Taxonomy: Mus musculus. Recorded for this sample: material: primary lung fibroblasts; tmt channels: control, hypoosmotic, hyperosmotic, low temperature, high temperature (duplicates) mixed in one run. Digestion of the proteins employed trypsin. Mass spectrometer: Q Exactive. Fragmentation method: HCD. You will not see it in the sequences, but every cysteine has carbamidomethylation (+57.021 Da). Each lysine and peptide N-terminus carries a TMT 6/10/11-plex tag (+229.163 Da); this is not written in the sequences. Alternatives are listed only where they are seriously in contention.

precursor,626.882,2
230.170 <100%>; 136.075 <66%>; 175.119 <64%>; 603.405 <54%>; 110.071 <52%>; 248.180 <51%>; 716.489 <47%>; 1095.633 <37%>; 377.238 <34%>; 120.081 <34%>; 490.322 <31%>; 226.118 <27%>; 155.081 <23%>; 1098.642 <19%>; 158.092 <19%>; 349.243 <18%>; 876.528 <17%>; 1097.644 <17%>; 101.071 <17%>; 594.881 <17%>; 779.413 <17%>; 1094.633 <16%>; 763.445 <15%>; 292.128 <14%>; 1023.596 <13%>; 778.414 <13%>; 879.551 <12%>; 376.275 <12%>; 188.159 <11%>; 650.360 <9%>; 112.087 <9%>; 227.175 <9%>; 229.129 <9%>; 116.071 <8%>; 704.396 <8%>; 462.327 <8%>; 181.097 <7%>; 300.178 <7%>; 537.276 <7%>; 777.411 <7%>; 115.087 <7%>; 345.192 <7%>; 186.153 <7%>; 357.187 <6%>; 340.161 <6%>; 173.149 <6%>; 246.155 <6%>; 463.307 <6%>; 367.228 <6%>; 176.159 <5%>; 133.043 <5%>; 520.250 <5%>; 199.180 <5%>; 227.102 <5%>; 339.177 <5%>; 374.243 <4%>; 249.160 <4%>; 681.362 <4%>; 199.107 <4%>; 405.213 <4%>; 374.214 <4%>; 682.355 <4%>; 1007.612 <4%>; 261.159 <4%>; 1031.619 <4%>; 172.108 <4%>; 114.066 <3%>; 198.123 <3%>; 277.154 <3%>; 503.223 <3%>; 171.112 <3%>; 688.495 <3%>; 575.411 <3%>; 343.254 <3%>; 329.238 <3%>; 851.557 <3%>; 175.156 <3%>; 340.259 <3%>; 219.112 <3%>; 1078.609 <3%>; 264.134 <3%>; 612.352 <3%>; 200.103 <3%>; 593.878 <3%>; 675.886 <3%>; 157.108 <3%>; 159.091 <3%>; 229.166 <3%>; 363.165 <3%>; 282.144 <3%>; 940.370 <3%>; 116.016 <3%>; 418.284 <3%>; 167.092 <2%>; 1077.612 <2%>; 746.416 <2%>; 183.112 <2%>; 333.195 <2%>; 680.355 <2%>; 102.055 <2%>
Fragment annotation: 175.119 is y1; 246.155 is y2; 374.214 is y3; 537.276 is y4; 650.360 is y5; 763.445 is y6; 876.528 is y7; 377.238 is b1; 490.322 is b2; 603.405 is b3; 716.489 is b4; 879.551 is b5; 1007.612 is b6; 157.108 is y1-H2O; 158.092 is y1-NH3; 229.129 is y2-NH3; 357.187 is y3-NH3; 520.250 is y4-NH3; 746.416 is y6-NH3; 349.243 is a1; 462.327 is a2; 575.411 is a3; 688.495 is a4; 851.557 is a5; 172.108 is internal QA-CO; 199.180 is internal IL-CO; 200.103 is internal QA; 227.175 is internal IL; 249.160 is internal LY-CO; 264.134 is internal YQ-CO; 277.154 is internal LY; 292.128 is internal YQ; 340.259 is internal ILL; 363.165 is internal YQA; 405.213 is internal LYQ; 101.071 is Imm-Q; 112.087 is Imm-R-NH3; 120.081 is Imm-F; 136.075 is Imm-Y; 230.170 is tag ion
Rank 1: FILLYQAR
Reliability: 0.99
Chemical formula: C58[13C]4H98N13[15N]O13
Monoisotopic mass: 1251.7542 Da
Explained intensity: 56%
Bond coverage: 7 of 7
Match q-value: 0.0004
From protein: WD repeat-containing protein 81 (Wdr81, Q5ND34)
Position in protein: 879-886
Protein's organism: Mus musculus
Neutral mass: 1251.749 Da